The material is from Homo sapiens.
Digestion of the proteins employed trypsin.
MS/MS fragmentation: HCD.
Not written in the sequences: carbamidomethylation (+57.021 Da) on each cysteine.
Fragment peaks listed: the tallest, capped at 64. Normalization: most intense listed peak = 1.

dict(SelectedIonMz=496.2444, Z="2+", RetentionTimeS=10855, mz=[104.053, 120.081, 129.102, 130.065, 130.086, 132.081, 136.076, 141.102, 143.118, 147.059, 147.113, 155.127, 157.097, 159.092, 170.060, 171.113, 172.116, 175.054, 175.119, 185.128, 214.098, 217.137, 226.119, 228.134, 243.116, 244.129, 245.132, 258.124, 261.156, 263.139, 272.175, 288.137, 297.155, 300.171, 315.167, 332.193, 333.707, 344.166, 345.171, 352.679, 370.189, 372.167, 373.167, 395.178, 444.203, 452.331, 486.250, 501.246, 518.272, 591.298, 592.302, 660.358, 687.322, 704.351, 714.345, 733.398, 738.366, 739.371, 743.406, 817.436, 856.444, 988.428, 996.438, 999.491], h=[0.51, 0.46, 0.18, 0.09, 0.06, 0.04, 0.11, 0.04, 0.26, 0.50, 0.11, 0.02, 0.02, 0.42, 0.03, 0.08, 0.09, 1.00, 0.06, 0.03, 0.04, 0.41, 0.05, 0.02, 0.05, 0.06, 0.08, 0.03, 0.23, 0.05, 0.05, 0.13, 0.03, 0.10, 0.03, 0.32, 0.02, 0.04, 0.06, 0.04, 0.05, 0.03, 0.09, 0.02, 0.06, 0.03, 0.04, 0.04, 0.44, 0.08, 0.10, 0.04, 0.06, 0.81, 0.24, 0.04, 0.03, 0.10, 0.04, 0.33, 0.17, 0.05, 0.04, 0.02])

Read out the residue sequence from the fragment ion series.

Precursor m/z 496.2444 at 2+ works out to 990.474 Da neutral mass.

The y ladder begins at 19.018 (water plus a proton) and is read from the C-terminus:
y1 147.113: +128.095 = K
y2 261.156: +114.043 = N
y3 332.193: +71.037 = A
y4 518.272: +186.079 = W
y5 704.351: +186.079 = W
y6 817.436: +113.085 = L/I
Beyond the last y ion, up to the whole peptide (MH+): 174.05 = a gap consistent with S + S

b series | from N-terminus | start H+ (1.007):
b(n) 175.054: +174.047 = a gap consistent with S + S
b(n) 288.137: +113.083 = L/I

Partial sequence: (174.047 Da)LWWANK. Any L could be I.

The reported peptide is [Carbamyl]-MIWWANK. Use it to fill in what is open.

[Carbamyl]-M weighs 174.046, for the gap of 174.047.
Peptide mass: 990.475 Da (calculated).

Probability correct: 99%
Matched peaks: b1 (175.054); y5 (704.351); imm. M (104.053); a1 (147.059); y4 (518.272); imm. W (159.092); y6 (817.436); y3 (332.193); y2 (261.156); y1-H2O (129.102); b2 (288.137); y1 (147.113); IW internal (300.171); WW internal (373.167); WW-CO internal (345.171); WWA internal (444.203); y1-NH3 (130.086); y2-NH3 (244.129); y5-NH3 (687.322); IW-CO internal (272.175); y5²⁺ (352.679); y5-NH3²⁺ (344.166); IWW internal (486.250); y4-NH3 (501.246); y3-NH3 (315.167); WAN internal (372.167); WA internal (258.124)